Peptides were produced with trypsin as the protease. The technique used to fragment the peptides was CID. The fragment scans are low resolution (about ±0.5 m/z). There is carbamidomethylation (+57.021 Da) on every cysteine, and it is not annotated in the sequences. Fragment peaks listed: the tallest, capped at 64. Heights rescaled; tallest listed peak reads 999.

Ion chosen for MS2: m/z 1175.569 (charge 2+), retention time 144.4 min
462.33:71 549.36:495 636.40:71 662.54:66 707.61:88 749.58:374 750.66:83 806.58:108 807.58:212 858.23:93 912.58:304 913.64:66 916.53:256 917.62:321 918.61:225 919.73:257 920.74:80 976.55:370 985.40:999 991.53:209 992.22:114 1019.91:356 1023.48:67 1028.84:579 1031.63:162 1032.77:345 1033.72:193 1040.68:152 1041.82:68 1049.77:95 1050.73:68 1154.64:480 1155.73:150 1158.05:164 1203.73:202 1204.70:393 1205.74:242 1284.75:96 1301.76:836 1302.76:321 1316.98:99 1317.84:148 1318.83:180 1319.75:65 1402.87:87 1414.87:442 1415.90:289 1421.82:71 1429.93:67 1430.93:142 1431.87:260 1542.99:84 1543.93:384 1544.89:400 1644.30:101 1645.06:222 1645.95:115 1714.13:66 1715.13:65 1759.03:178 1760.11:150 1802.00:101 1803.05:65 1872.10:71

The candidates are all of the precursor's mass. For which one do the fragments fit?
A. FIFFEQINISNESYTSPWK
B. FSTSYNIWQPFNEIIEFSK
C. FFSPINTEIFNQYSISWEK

Option C.

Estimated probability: 99%
Ions assigned:
y3: 462.33
y4: 549.36
y5: 662.54
y6: 749.58
y6 isotope: 750.66
b7: 807.58
y7: 912.58
y7 isotope: 913.64
y16++: 985.40
y8-NH3: 1023.48
y17++: 1028.84
b9-H2O: 1031.63
y8: 1040.68
y8 isotope: 1041.82
b9: 1049.77
b9 isotope: 1050.73
y9: 1154.64
y9 isotope: 1155.73
y10-NH3: 1284.75
y10: 1301.76
y10 isotope: 1302.76
y11: 1414.87
y11 isotope: 1415.90
b12-NH3: 1421.82
y12: 1543.93
y12 isotope: 1544.89
y13: 1645.06
y13 isotope: 1645.95
y14: 1759.03
y14 isotope: 1760.11
b15: 1802.00
b15 isotope: 1803.05